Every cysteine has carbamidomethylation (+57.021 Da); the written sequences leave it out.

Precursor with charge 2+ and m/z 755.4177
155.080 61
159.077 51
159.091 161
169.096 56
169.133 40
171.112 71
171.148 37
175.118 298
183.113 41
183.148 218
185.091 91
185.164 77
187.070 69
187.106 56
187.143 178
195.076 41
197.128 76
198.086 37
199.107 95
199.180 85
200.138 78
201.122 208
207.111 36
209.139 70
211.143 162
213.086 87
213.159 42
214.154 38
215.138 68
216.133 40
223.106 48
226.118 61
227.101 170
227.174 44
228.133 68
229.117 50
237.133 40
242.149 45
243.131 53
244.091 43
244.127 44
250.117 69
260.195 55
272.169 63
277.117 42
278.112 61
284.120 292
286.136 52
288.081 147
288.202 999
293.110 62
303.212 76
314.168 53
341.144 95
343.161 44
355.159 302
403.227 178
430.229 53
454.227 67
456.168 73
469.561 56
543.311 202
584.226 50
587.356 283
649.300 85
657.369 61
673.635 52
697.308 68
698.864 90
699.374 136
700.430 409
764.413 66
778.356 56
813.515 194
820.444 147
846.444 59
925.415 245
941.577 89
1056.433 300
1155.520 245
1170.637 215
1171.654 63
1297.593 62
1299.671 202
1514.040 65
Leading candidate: LPENDQILAIDLR
ID confidence: 99%
Modifications: none | Monoisotopic mass: 1508.8199 Da | Mass error: +0.7 ppm | Share of listed intensity explained: 38% | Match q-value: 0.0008 | Stretches of unproven order: A9-I10
Fragment matches: 175.118: y1, 183.148: a2, 211.143: b2, 288.202: y2, 341.144: int(PEN), 403.227: y3, 454.227: b4, 456.168: int(PEND), 584.226: int(PENDQ), 587.356: y5, 697.308: b6, 698.864: y12^2, 700.430: y6, 813.515: y7, 941.577: y8, 1170.637: y10, 1299.671: y11

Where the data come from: Enzymatic digestion was performed using trypsin. MS used: Q Exactive.